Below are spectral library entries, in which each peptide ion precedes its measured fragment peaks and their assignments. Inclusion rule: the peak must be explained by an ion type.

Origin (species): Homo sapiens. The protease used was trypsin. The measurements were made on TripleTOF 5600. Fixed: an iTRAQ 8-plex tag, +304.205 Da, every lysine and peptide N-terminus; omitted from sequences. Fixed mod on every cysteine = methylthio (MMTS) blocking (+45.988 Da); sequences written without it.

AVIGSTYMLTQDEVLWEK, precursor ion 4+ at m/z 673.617
1127.604, int 15 = b8
996.565, int 24 = b7
978.546, int 20 = b7-H2O
833.503, int 15 = b6
645.421, int 15 = b4
588.397, int 37 = b3
580.363, int 44 = y2
562.351, int 30 = y2-H2O
475.317, int 100 = b2
451.317, int 87 = y1
447.323, int 9 = a2
376.249, int 82 = b1
373.136, int 17 = int(QDE)
159.093, int 97 = immonium W
136.077, int 65 = immonium Y
Estimated confidence: very high

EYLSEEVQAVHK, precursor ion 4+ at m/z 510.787
758.494, int 9 = y4
710.399, int 9 = b3
597.318, int 74 = b2
588.371, int 25 = y2
569.323, int 16 = a2
451.319, int 72 = y1
434.257, int 100 = b1
346.126, int 14 = int(SEE)
305.211, int 33 = whole tag
294.692, int 9 = y2++
136.076, int 55 = immonium Y
110.071, int 22 = immonium H
102.055, int 8 = immonium E
Estimated confidence: very high

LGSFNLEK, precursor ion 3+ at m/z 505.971
823.460, int 15 = b5
709.410, int 8 = b4
580.360, int 32 = y2
562.356, int 26 = b3
544.346, int 28 = b3-H2O
475.319, int 32 = b2
451.315, int 100 = y1
418.297, int 55 = b1
390.298, int 10 = a1
305.213, int 34 = whole tag
Estimated confidence: very high